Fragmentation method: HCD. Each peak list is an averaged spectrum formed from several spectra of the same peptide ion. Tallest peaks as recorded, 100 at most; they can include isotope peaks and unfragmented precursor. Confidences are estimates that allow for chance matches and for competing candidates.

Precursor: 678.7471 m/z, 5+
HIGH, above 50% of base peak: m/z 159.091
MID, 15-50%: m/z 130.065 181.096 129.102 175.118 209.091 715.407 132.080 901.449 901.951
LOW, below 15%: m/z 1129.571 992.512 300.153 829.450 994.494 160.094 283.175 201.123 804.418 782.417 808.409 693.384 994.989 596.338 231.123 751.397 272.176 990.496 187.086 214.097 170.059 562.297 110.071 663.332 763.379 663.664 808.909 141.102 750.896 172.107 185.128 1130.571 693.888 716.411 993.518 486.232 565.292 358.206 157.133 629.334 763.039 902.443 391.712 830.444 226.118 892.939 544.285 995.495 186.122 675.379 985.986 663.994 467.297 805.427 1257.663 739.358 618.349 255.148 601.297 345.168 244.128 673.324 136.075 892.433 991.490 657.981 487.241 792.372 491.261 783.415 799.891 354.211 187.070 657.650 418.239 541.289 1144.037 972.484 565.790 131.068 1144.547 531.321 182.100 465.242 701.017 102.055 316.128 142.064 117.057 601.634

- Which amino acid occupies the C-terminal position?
  Arginine [R].

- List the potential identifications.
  {"Q(-17.03)PPGKALEWLADIWWDDKKHYNPSLKDR": "high, 99%"}

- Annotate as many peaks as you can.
  102.055: imm E, 110.071: imm H, 136.075: imm Y, 157.133: int AL-CO, 159.091: imm W, 160.094: imm W M+1, 175.118: y1, 181.096: a2, 182.100: a2 M+1, 185.128: int AL, 186.122: int GK, 187.070: int AD, 201.123: int SL, 209.091: b2, 244.128: int DK, 283.175: int PGK, 300.153: int LAD, 316.128: int EW, 354.211: int PGKA, 358.206: y6²⁺, 418.239: y3, 467.297: int PGKAL, 486.232: int WLAD, 487.241: int WLAD M+1, 491.261: b5, 531.321: y4, 541.289: int PSLKD, 544.285: b6-H2O, 562.297: b6, 565.292: y9²⁺, 565.790: y9²⁺ M+1, 596.338: int PGKALE, 601.297: y14³⁺, 601.634: y14³⁺ M+1, 618.349: y5, 629.334: y10²⁺, 663.332: y15³⁺, 663.664: y15³⁺ M+1, 663.994: y15³⁺ M+2, 675.379: b7, 693.384: y11²⁺, 693.888: y11²⁺ M+1, 701.017: y16³⁺, 715.407: y6, 716.411: y6 M+1, 739.358: y17³⁺, 750.896: y12²⁺, 751.397: y12²⁺ M+1, 763.039: y18³⁺, 763.379: y18³⁺ M+1, 799.891: y13-NH3²⁺, 804.418: b8, 805.427: b8 M+1, 808.409: y13²⁺, 808.909: y13²⁺ M+1, 829.450: y7, 830.444: y7 M+1, 892.433: b22³⁺, 892.939: y14-NH3²⁺, 901.449: y14²⁺, 901.951: y14²⁺ M+1, 902.443: y14²⁺ M+2, 972.484: b9-H2O, 985.986: y15-NH3²⁺, 990.496: b9, 991.490: b9 M+1, 992.512: y8, 993.518: y8 M+1, 994.494: y15²⁺, 994.989: y15²⁺ M+1, 995.495: y15²⁺ M+2, 1129.571: y9, 1130.571: p³⁺, 1257.663: y10

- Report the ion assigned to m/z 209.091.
  Peak m/z 209.091 -> b2: the first 2 residues (QP), charge 1+.

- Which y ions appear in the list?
  y1, y3, y4, y5, y6, y7, y8, y9, y10, y11, y12, y13, y14, y15, y16, y17 and y18.

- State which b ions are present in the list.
  b2, b5, b6, b7, b8, b9 and b22.